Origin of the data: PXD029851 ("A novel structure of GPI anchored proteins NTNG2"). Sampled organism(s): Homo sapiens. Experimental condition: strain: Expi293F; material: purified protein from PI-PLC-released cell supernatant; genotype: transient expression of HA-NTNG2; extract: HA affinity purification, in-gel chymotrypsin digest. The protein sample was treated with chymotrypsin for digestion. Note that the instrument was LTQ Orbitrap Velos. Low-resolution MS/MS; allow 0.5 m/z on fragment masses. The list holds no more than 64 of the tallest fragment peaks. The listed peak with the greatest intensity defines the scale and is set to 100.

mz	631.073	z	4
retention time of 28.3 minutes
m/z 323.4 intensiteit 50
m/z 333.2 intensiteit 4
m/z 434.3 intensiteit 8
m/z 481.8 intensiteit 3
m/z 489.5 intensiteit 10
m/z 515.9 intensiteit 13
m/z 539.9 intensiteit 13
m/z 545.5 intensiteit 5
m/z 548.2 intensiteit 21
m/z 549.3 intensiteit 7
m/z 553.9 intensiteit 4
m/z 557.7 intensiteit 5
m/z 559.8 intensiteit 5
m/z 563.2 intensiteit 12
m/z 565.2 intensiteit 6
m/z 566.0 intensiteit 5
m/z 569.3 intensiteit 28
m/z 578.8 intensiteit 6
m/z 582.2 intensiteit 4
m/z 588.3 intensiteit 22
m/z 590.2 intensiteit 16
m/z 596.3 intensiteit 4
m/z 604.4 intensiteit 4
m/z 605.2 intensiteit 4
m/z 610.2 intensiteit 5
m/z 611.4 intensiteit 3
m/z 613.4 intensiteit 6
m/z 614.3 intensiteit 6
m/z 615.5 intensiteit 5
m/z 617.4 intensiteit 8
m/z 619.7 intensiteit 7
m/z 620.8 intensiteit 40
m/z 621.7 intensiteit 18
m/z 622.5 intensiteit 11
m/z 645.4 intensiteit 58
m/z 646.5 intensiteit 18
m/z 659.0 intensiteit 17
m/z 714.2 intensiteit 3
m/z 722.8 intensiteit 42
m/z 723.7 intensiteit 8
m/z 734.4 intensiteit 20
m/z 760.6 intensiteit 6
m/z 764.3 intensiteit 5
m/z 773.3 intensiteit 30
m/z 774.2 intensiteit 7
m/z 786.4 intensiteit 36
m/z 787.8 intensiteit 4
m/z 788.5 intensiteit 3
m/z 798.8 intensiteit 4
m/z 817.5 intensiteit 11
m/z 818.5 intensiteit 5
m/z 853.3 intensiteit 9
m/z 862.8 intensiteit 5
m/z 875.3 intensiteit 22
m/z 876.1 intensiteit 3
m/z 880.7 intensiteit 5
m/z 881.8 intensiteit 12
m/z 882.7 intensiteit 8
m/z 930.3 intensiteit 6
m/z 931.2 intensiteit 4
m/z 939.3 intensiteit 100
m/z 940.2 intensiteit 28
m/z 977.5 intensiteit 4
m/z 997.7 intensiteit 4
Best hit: KDYVKVKVEPSGITC[Carbamidomethyl]GDPPERF
Reliability: 0.99
Formula: C112H177N29O35S
Theoretical neutral mass: 2520.2683 Da
Intensity explained: 63%
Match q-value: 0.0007
Taxon: Homo sapiens
Measured neutral mass: 2520.263 Da
Matched peaks:
548.2,y4
645.4,y5
323.4,y5²⁺
817.5,y7
977.5,y8
539.9,y9²⁺
722.8,b13²⁺
773.3,b14²⁺
515.9,b14³⁺
853.3,b15²⁺
569.3,b15³⁺
881.8,b16²⁺
588.3,b16³⁺
939.3,b17²⁺
659.0,b18³⁺
734.4,b20³⁺
786.4,b21³⁺
434.3,y3-NH3
617.4,b5-NH3
489.5,y8²⁺ or b4-NH3
549.3,y4 iso1
646.5,y5 iso1
818.5,y7 iso1